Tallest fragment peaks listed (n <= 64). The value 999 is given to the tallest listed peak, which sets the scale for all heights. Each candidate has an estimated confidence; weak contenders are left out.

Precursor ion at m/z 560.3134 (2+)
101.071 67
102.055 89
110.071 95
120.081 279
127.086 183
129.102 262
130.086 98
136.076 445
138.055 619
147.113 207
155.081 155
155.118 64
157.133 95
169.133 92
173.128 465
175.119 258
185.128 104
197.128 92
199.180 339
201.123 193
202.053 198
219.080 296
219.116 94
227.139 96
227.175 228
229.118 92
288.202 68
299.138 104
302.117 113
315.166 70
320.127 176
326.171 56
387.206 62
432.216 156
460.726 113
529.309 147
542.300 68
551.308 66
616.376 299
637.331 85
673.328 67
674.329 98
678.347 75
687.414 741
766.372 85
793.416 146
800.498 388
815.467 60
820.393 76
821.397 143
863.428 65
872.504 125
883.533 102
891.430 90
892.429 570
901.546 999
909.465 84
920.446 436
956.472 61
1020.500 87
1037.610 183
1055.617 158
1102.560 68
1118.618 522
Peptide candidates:
1) AM(ox)TLATNLIR: 99%
PTMs: oxidation on M2
Precursor mass error: +0.4 ppm
Explained intensity: 30%
Backbone bonds with an ion: 6 of 9
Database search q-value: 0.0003
Measured neutral mass: 1118.612 Da
Order taken from the database: A1-M2, T6-L8
Fragment ions: y1 (175.12), y2 (288.20), y5 (616.38), y6 (687.41), y7 (800.50), y8 (901.55), b2 (219.08), b3 (320.13), y8-H2O (883.53), b2-CH4SO (155.08), b3-H2O (302.12), prec-H2O²⁺ (551.31)

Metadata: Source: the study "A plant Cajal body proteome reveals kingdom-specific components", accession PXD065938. Sample: Nicotiana benthamiana. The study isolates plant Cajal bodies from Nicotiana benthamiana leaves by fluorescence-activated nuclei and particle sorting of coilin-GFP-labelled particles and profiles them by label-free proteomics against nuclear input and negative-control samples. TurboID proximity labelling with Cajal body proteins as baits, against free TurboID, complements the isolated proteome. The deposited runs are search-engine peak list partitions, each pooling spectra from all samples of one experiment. Sample conditions: material: leaf nuclear fractions and isolated Cajal bodies; extract: fluorescence-activated sorted nuclei and particles, crosslink reversed; method: label-free, Orbitrap Exploris 480, top20 HCD; pooled peak list. Protein cleavage by trypsin. Peaks come from MaxQuant's processed lists, in which most multiply charged fragments are given as 1+.